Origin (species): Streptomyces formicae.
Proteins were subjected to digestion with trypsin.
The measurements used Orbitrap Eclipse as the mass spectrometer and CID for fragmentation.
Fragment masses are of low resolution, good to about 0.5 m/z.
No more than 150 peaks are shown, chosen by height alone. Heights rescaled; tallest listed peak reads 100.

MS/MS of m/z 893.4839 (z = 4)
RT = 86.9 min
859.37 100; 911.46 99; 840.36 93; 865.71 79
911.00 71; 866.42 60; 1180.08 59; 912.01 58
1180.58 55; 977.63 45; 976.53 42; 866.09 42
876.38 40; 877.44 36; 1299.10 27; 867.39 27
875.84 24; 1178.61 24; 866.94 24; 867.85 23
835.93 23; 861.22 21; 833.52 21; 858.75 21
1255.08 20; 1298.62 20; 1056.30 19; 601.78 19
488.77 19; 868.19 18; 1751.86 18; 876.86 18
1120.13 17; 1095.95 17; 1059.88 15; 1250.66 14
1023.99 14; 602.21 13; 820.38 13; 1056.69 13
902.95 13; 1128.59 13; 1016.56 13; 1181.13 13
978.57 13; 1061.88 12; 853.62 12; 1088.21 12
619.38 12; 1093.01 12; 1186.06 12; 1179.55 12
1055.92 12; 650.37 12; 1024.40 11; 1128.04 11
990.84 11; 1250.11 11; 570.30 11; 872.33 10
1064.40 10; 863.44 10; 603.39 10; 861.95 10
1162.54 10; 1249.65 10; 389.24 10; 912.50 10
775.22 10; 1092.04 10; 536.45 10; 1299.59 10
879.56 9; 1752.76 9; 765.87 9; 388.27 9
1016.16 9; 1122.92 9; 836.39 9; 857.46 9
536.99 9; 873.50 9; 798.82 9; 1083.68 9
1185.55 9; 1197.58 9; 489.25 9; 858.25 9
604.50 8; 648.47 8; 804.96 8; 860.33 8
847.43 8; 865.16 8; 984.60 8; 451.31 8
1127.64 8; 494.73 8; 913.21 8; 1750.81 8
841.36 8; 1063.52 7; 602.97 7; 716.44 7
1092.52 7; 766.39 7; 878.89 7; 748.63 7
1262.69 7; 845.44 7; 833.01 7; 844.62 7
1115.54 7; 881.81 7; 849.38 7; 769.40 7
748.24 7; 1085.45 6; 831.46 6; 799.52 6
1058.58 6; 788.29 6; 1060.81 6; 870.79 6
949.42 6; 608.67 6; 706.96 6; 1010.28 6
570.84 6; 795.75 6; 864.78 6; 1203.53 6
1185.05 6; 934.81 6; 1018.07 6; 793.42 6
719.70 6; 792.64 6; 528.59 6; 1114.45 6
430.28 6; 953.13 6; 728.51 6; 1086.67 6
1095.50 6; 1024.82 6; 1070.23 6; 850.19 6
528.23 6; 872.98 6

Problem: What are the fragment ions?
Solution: 389.24 is y3 +TLR; 716.44 is y6 +ITI; 879.56 is y7 +Y; 976.53 is y8 +P; 1063.52 is y9 +S; 1178.61 is y10 +D; 1750.81 is y16; 876.38 is y16++; 1092.04 is y17++ +K[TMTpro]; 1127.64 is y18++ +A; 1185.05 is y19++ +D; 977.63 is y21+++ +K[TMTpro]E; 911.46 is b11++; 1024.40 is b13++ +PE; 1059.88 is b14++ +A; 1088.21 is b15++ +G; 866.09 is b19+++; 1249.65 is y11 or y20++; 1179.55 is y10 M+1

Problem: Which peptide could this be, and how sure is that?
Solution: [Acetyl]-ATPTLDK[TMTpro]EDAK[TMTpro]PEAGFADSPYITITLR
Confidence: 0.99

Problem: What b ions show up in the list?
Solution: b11, b13, b14, b15 and b19.